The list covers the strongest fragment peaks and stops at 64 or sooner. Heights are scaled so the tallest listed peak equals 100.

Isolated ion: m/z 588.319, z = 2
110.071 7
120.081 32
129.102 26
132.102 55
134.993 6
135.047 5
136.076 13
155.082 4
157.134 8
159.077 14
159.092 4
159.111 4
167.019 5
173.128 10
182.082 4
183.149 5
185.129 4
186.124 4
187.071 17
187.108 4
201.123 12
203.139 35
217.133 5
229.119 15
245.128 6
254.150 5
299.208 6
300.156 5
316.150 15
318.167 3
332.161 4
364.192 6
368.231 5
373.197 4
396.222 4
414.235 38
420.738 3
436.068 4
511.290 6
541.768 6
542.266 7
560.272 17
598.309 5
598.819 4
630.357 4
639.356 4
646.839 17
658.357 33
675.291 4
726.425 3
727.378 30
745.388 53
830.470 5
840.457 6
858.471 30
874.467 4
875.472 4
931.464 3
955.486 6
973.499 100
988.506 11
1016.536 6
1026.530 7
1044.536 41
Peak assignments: 973.50 (b9), 132.10 (y1), 745.39 (b7), 1044.54 (b10), 414.24 (b4), 203.14 (y2), 658.36 (b6), 120.08 (Imm-F), 727.38 (b7-H2O), 858.47 (b8), 560.27 (internal-PFSLD), 187.07 (internal-DA), 229.12 (internal-ID), 316.15 (internal-SLD), 159.08 (internal-DA-CO), 201.12 (internal-SL), 173.13 (internal-SL-CO), 1026.53 (b10-H2O), 840.46 (b8-H2O), 1016.54 (a10), 511.29 (b5), 245.13 (internal-PF), 955.49 (b9-H2O), 299.21 (b3), 364.19 (b7-H2O^2+), 300.16 (y3-H2O), 217.13 (internal-PF-CO), 396.22 (b4-H2O), 373.20 (b7^2+), 630.36 (a6), 185.13 (y2-H2O), 186.12 (b2), 332.16 (internal-PFS), 420.74 (b8-H2O^2+), 318.17 (y3)
Candidate peptides:
1. KGIDPFSLDAL (99%)
Calculated monoisotopic mass: 1174.6234 Da | Intensity explained: 77% | Cleavages seen: 9 of 10 | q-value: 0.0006 | Protein match: T-complex protein 1 subunit zeta (CCT6A, P40227) | Location: 295-305 | Organism: Homo sapiens | Neutral mass: 1174.623 Da

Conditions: Species in the dataset: Escherichia coli and Homo sapiens. The sample: strain: A549; material: cells. No protease digestion was performed before the peptides were measured. Peptides were fragmented with HCD and the spectra were recorded on Orbitrap Exploris 480.